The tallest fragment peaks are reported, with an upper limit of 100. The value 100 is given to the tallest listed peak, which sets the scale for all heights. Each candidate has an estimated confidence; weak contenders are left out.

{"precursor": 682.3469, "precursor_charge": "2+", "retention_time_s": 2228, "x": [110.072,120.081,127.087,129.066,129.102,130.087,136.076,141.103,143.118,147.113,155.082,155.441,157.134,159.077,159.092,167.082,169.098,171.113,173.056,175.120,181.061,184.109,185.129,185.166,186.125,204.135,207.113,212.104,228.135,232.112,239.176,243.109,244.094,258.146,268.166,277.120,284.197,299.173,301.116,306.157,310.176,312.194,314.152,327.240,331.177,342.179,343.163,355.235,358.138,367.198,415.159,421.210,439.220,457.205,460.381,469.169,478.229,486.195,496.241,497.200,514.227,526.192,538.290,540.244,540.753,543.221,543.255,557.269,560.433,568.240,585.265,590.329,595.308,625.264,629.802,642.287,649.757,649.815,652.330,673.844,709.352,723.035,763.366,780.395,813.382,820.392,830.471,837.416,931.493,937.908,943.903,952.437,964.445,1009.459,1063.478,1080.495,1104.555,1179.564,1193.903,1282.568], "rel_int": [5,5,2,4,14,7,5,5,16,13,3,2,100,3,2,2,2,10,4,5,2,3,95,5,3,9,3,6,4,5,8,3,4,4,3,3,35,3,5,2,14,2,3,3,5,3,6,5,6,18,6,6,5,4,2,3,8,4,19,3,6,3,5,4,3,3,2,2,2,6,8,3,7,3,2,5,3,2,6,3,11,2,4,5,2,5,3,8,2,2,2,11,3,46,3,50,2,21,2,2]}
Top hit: AIVAGDQNVEYKG (99%)
PTMs: none
Chemical formula: C59H94N16O21
Calculated mass: 1362.6779 Da
Mass error: +1.0 ppm
Protein match: Four and a half LIM domains protein 1 (FHL1, Q13642)
Protein's organism: Homo sapiens
Observed mass: 1362.679 Da
Order not fixed by the main ion series: A1-I2, K12-G13
Interpreted peaks:
- internal AG, 129.066
- imm(Y), 136.076
- internal VA-CO, 143.118
- a2, 157.134
- internal VA, 171.113
- internal GD, 173.056
- b2, 185.129
- y2-H2O, 186.125
- y2, 204.135
- internal VAG, 228.135
- internal QN, 243.109
- internal DQ, 244.094
- b3, 284.197
- internal GDQ, 301.116
- a4, 327.240
- internal QNV, 342.179
- internal NVE, 343.163
- b4, 355.235
- internal DQN, 358.138
- y3, 367.198
- internal GDQN, 415.159
- internal EYK, 421.210
- internal DQNV, 457.205
- y4-H2O, 478.229
- y4, 496.241
- y10²⁺, 540.753
- y5, 595.308
- y6, 709.352
- y7-NH3, 820.392
- y7, 837.416
- y8, 952.437
- y9, 1009.459
- y10-NH3, 1063.478
- y10, 1080.495
- y11, 1179.564

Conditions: The sample analysed here came from Homo sapiens. Sample details: clinical group: histologically normal; time: adult; material: prostate; extract: SDS-PAGE gel protein fractionation; method: gel fractionation, LTQ Orbitrap Elite; fraction: 17. For these spectra the fragmentation method was HCD.